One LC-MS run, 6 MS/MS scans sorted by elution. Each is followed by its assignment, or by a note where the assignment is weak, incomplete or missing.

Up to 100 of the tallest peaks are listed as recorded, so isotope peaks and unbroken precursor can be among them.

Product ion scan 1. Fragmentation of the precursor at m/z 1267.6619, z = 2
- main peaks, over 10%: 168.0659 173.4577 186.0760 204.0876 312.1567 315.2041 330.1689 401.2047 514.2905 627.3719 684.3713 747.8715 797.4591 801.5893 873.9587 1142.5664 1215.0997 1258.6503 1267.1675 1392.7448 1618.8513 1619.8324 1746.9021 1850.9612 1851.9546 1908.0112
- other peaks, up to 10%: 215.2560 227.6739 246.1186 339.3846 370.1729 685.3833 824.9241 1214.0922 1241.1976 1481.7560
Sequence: DTIALLC[+58.0055]KPEPELNAAIPSANPAK
Est. probability: 0.90
Source protein: Programmed cell death 6-interacting protein (Pdcd6ip, Q9WU78)
Residues: 518-541
Species: Mus musculus
What each peak is: 312.1567 b3-H2O, 315.2041 y3, 330.1689 b3, 370.1729 internal PSAN, 401.2047 b4, 514.2905 b5, 627.3719 b6, 684.3713 y7, 685.3833 y7 isotope, 797.4591 y8, 824.9241 b15-H2O^2, 873.9587 y17^2, 1142.5664 b10, 1258.6503 p-H2O^2, 1392.7448 y14, 1481.7560 b13, 1618.8513 y16, 1619.8324 y16 isotope, 1850.9612 b17, 1851.9546 b17 isotope

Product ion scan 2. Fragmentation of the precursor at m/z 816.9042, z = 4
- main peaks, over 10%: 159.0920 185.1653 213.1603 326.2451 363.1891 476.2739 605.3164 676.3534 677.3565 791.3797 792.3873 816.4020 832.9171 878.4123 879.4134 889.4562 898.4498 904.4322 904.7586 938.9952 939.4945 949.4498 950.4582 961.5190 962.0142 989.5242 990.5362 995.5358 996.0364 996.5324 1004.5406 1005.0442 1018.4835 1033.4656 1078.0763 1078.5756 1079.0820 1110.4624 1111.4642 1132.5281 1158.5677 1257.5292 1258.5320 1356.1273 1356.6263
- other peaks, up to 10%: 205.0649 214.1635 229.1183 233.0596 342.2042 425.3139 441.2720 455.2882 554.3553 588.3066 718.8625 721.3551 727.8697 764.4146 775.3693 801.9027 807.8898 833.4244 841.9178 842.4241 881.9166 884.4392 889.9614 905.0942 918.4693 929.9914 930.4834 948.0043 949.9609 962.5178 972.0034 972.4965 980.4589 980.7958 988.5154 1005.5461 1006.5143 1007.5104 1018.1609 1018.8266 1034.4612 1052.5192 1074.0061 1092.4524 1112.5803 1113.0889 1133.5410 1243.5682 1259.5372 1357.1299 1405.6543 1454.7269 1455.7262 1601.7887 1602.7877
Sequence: VLIVEPEGIKQEHTFSSLFC[+58.0055]ASDAEISEK
Est. probability: 0.90
Source protein: Murinoglobulin-1 (Mug1, P28665)
Residues: 904-932
Species: Mus musculus
What each peak is: 185.1653 a2, 205.0649 internal C[+58.0055]A-CO, 213.1603 b2, 214.1635 b2 isotope, 229.1183 internal VE, 233.0596 internal C[+58.0055]A, 326.2451 b3, 342.2042 internal IVE, 363.1891 y3, 425.3139 b4, 455.2882 internal LIVE, 476.2739 y4, 554.3553 b5, 605.3164 y5, 676.3534 y6, 677.3565 y6 isotope, 791.3797 y7, 792.3873 y7 isotope, 878.4123 y8, 879.4134 y8 isotope, 904.4322 y24^3, 904.7586 y24^3 isotope, 905.0942 y24^3 2nd isotope, 938.9952 b17-H2O^2, 939.4945 b17-H2O^2 isotope, 948.0043 b17^2, 949.4498 y9, 950.4582 y9 isotope, 980.4589 y26^3, 980.7958 y26^3 isotope, 995.5358 b18-H2O^2, 996.0364 b18-H2O^2 isotope, 996.5324 b18-H2O^2 2nd isotope, 1004.5406 b18^2, 1005.0442 b18^2 isotope, 1005.5461 b18^2 2nd isotope, 1018.1609 y27^3, 1018.4835 y27^3 isotope, 1018.8266 y27^3 2nd isotope, 1078.0763 b19^2, 1078.5756 b19^2 isotope, 1079.0820 b19^2 2nd isotope, 1092.4524 y10-H2O, 1110.4624 y10, 1111.4642 y10 isotope, 1257.5292 y11, 1258.5320 y11 isotope, 1259.5372 y11 2nd isotope, 1356.1273 y24^2, 1356.6263 y24^2 isotope, 1357.1299 y24^2 2nd isotope

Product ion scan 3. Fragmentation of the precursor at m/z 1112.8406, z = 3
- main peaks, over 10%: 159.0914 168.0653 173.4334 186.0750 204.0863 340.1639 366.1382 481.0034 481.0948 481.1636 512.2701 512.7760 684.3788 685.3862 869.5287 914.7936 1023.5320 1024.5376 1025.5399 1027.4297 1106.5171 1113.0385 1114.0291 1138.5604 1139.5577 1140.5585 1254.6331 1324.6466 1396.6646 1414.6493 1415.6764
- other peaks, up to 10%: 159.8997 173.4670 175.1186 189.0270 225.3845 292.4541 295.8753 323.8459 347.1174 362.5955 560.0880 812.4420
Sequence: ALGALVDNC[+58.0055]APGLC[+58.0055]PDWEAWDPNQPVQNAR
Est. probability: 0.60
Other contenders: none of these (0.40)
What each peak is: 159.0914 W immonium, 175.1186 y1, 340.1639 internal PNQ, 512.2701 y9^2, 512.7760 y9^2 isotope, 684.3788 y6, 685.3862 y6 isotope, 812.4420 y7, 1023.5320 y9, 1024.5376 y9 isotope, 1025.5399 y9 2nd isotope, 1138.5604 y10, 1139.5577 y10 isotope, 1140.5585 y10 2nd isotope, 1324.6466 y11, 1414.6493 b14

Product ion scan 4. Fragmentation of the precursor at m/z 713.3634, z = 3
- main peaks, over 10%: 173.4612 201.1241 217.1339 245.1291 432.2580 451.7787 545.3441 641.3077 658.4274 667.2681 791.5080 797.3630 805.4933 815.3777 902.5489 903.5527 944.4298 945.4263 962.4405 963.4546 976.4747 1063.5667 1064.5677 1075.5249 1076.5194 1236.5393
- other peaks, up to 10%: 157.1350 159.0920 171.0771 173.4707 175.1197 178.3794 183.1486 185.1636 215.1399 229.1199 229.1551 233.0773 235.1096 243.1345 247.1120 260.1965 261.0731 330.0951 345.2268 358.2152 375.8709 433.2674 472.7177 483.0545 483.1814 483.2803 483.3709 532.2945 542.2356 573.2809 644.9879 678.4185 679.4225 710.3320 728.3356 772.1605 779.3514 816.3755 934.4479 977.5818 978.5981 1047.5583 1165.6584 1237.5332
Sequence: HFQEVSSFLC[+58.0055]PFLLSVAR
Est. probability: 0.90
Source protein: Large ribosomal subunit protein uL30-like 1 (Rpl7l1, Q9D8M4)
Residues: 198-215
Species: Mus musculus
What each peak is: 175.1197 y1, 201.1241 internal LS, 217.1339 internal PF-CO, 229.1199 internal EV, 235.1096 internal SF, 245.1291 internal PF, 345.2268 y3, 358.2152 internal PFL, 432.2580 y4, 433.2674 y4 isotope, 451.7787 y8^2, 472.7177 b8-H2O^2, 542.2356 b4, 545.3441 y5, 641.3077 b5, 658.4274 y6, 710.3320 b6-H2O, 728.3356 b6, 805.4933 y7, 815.3777 b7, 816.3755 b7 isotope, 902.5489 y8, 903.5527 y8 isotope, 934.4479 a8, 944.4298 b8-H2O, 945.4263 b8-H2O isotope, 962.4405 b8, 963.4546 b8 isotope, 1063.5667 y9, 1064.5677 y9 isotope, 1075.5249 b9, 1076.5194 b9 isotope, 1236.5393 b10, 1237.5332 b10 isotope

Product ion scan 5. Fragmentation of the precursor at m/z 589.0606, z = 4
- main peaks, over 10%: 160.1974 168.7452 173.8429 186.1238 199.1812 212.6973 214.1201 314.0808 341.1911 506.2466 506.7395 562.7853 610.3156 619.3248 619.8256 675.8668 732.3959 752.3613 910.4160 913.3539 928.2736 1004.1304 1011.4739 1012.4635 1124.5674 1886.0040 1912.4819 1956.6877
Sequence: NVFEALSELIILTASHC[+58.0055]LHGK
Est. probability: 0.90
Source protein: Lanosterol 14-alpha demethylase (Cyp51a1, Q8K0C4)
Residues: 193-213
Species: Mus musculus
What each peak is: 186.1238 a2, 214.1201 b2, 341.1911 y3, 506.2466 y9^2, 506.7395 y9^2 isotope, 562.7853 y10^2, 610.3156 y11-H2O^2, 619.3248 y11^2, 619.8256 y11^2 isotope, 675.8668 y12^2, 732.3959 y13^2, 752.3613 y6, 910.4160 y8, 1011.4739 y9, 1012.4635 y9 isotope, 1124.5674 y10

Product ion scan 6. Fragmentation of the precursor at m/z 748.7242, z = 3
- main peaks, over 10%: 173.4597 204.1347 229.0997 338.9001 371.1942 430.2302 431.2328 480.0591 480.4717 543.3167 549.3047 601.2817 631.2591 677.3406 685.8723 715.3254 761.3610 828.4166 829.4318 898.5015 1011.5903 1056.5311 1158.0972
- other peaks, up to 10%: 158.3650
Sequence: QEFGWIIPMMLQNLLPEGK
Est. probability: 0.90
Elemental formula: C104H162N24O27S2
Bonds covered: 7 of 18
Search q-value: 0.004
Source protein: Carboxylesterase 1C (Ces1c, P23953)
Residues: 341-359
Species: Mus musculus
What each peak is: 204.1347 y2, 229.0997 internal PM, 430.2302 y4, 431.2328 y4 isotope, 543.3167 y5, 601.2817 internal PMMLQ, 631.2591 b5-NH3, 677.3406 y12-NH3^2, 685.8723 y12^2, 715.3254 internal PMMLQN, 761.3610 b6, 898.5015 y8, 1011.5903 y9

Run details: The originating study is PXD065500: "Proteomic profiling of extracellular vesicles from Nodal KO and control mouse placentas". Source organism: Mus musculus. Recorded for this sample: material: placental extracellular vesicles; time: embryonic day 10.5; extract: size exclusion chromatography EVs, gel band. Peptides were produced with trypsin as the protease. The measurements were made on Orbitrap Fusion.